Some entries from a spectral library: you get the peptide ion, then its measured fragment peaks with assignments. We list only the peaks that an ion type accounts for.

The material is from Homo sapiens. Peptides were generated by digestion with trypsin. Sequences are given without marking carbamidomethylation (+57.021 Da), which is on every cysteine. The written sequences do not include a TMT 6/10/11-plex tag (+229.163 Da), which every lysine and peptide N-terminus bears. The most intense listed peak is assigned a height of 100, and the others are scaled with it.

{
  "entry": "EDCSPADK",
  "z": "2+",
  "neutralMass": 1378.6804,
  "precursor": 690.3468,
  "mz": [230.170, 331.217, 359.213, 376.276, 474.239, 491.303, 606.274, 634.269, 659.392, 693.304, 721.301, 746.425, 861.395, 889.393, 1004.421, 1021.477],
  "intensity": [100, 17, 25, 96, 68, 6, 18, 18, 43, 22, 26, 5, 5, 5, 45, 5],
  "label": ["cleaved tag", "a1", "b1", "y1", "b2", "y2", "a3", "b3", "y4", "a4", "b4", "y5", "a6", "b6", "b7", "y7"]
}
Confidence in the match: 0.99